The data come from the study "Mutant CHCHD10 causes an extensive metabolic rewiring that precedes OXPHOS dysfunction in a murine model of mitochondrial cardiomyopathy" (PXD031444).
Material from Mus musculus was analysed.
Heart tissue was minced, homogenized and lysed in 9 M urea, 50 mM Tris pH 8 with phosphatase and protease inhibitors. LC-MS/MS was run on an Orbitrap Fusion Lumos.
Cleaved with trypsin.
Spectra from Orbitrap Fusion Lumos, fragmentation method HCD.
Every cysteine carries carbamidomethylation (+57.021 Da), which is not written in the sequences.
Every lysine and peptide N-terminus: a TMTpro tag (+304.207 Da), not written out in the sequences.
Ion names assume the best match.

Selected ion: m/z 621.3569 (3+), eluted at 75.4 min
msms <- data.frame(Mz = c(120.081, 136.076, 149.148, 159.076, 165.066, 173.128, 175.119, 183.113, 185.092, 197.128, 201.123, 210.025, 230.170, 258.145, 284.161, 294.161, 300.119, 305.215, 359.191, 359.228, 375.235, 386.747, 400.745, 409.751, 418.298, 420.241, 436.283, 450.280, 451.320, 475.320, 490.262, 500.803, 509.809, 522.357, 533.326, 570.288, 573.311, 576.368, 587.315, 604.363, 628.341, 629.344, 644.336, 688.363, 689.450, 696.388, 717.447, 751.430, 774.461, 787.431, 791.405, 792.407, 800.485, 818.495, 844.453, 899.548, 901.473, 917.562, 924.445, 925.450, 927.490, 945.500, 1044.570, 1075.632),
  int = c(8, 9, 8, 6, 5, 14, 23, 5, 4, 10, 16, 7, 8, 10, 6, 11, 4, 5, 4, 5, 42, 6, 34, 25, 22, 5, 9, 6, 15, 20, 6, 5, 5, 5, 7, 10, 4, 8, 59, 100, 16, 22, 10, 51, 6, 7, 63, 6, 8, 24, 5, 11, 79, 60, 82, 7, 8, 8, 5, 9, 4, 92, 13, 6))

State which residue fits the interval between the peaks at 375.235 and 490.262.
The spacing of 115.027 matches aspartate (D), whose residue mass is 115.027.

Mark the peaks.
mz,ion
175.12,y1
375.24,y3
490.26,y4
587.32,y5
294.16,y5²⁺
688.36,y6
787.43,y7
844.45,y8
945.50,y9
1044.57,y10
573.31,y11²⁺
420.24,y12³⁺
418.30,b1
475.32,b2
604.36,b3
717.45,b4
818.50,b5
917.56,b6
1075.63,b8
570.29,y5-NH3
927.49,y9-H2O
800.49,b5-H2O
899.55,b6-H2O
576.37,a3
689.45,a4
159.08,TG internal
173.13,TV-CO internal
183.11,TV-H2O internal
201.12,TV internal
258.15,VTG internal
300.12,PDS internal
359.19,TVTG internal
305.22,whole tag

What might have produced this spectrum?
{"LGELTVTGVTPDSLR": 0.99}